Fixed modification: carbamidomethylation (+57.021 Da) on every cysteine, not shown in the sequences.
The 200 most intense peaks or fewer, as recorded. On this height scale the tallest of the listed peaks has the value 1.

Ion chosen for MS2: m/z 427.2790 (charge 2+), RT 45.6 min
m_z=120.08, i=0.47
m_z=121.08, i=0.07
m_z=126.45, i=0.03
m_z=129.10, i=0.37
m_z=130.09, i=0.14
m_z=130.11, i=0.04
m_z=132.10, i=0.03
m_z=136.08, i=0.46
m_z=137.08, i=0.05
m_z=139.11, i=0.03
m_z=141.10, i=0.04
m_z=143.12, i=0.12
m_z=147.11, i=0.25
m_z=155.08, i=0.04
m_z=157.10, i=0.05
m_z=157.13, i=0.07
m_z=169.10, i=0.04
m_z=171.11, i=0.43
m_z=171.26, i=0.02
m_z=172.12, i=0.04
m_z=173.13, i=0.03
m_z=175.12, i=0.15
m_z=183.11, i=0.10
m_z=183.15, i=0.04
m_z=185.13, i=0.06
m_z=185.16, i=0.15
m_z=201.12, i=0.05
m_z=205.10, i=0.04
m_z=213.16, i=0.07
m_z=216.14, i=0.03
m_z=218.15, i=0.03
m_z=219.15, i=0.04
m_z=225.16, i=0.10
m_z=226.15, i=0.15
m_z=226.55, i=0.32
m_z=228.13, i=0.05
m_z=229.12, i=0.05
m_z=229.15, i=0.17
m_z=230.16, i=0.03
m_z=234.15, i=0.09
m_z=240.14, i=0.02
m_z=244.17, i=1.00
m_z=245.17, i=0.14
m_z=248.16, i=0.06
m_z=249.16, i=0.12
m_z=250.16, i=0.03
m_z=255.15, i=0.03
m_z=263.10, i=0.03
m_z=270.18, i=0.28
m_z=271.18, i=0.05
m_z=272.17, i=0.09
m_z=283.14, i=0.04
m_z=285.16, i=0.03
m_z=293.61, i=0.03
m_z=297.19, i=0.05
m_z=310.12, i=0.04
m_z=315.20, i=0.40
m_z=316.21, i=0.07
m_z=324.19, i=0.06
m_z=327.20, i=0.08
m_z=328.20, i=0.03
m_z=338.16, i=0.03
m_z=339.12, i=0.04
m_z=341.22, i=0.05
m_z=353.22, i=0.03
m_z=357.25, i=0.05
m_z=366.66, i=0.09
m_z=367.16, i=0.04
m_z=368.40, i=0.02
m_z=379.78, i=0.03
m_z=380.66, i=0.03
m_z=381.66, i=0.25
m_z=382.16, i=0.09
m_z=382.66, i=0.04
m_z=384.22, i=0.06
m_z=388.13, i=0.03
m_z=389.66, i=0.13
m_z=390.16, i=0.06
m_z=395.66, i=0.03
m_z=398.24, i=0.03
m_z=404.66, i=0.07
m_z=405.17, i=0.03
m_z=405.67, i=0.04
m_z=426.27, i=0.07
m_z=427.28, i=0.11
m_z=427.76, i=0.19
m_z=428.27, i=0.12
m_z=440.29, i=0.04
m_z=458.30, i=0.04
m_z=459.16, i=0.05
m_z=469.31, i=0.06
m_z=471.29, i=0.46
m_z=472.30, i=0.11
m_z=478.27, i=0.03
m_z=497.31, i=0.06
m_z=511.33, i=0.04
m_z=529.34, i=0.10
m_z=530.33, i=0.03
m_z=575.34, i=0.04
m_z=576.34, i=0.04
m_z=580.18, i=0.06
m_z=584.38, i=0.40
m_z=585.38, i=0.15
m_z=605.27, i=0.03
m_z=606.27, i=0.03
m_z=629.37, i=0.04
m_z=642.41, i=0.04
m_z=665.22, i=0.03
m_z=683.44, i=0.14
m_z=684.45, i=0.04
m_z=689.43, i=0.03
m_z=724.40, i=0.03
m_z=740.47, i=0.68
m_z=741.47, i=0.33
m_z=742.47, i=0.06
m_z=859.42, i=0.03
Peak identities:
129.10	y1-H2O+
130.09	y1-NH3+
130.11	y1-H2O+ isotope
141.10	internal-AP-CO
143.12	a2+
147.11	y1+
157.10	internal-GV
169.10	internal-AP
171.11	b2+
172.12	b2+ isotope
185.16	internal-VI-CO
213.16	internal-VI
226.15	y2-H2O+
228.13	internal-GVA
244.17	y2+
245.17	y2+ isotope
270.18	b3+
271.18	b3+ isotope
297.19	y3-H2O+
315.20	y3+
316.21	y3+ isotope
327.20	internal-GVIG
328.20	internal-GVIG isotope
341.22	internal-IGVA
427.28	precursor++
440.29	b5+
471.29	y5+
472.30	y5+ isotope
584.38	y6+
585.38	y6+ isotope
683.44	y7+
689.43	b8-H2O+
740.47	y8+
741.47	y8+ isotope
742.47	y8+ 2nd isotope
Candidate sequences:
#1 IGVIGVAPK: 0.99
Elemental formula: C40H72N10O10
Theoretical neutral mass: 852.5433 Da
Mass error: +0.2 ppm
Bond coverage: 8 of 8
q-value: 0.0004
Protein's organism: Fervidobacterium changbaicum
Cleavage: one end was not made by the enzyme

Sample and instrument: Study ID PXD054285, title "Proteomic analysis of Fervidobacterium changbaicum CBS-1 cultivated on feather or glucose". The sample originates from Fervidobacterium changbaicum. Recorded for this sample: strain: CBS-1; genome: CP026721. The digest was prepared with trypsin. For these measurements the instrument was Orbitrap Exploris 480.